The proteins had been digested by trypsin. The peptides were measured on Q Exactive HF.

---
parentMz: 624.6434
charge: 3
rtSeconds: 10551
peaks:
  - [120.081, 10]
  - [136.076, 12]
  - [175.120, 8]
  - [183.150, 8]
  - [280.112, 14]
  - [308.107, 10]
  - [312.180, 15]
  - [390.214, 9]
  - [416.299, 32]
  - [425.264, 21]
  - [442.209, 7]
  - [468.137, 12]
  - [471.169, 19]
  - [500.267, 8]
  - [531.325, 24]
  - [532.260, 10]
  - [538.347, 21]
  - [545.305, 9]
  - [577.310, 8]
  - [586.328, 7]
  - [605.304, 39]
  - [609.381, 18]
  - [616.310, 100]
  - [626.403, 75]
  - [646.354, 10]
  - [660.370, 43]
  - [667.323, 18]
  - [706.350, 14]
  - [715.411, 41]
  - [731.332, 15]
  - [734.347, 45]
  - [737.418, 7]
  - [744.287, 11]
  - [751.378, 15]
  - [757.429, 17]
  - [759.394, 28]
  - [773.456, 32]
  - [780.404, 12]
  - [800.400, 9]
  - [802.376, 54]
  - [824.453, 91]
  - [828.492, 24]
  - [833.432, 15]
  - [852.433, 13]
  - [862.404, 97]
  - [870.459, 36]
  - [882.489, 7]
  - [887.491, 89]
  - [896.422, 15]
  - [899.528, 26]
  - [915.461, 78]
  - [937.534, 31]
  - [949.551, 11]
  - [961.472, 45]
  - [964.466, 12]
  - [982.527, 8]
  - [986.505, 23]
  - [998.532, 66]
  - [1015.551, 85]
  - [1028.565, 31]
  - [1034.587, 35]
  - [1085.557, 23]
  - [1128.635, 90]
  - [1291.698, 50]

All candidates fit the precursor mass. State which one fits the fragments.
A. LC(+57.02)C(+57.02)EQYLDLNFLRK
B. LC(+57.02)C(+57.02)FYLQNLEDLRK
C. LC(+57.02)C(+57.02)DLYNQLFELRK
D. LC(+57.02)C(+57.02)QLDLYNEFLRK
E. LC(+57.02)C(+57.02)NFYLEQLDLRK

Option B. Count the b and y ions that match: 1 for A, 10 for B, 1 for C, 1 for D and 2 for E.

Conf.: 0.99
Explained peaks:
| m/z | ion |
|---|---|
| 1128.635 | y9 |
| 887.491 | y7 |
| 1015.551 | y8 |
| 998.532 | y8-NH3 |
| 1291.698 | y10 |
| 660.370 | y5 |
| 870.459 | y7-NH3 |
| 416.299 | y3 |
| 773.456 | y6 |
| 531.325 | y4 |
| 471.169 | internal-C(+57.02)FY |
| 468.137 | internal-C(+57.02)C(+57.02)F |
| 136.076 | Imm-Y |
| 744.287 | b5 |
| 120.081 | Imm-F |
| 646.354 | y10^2 |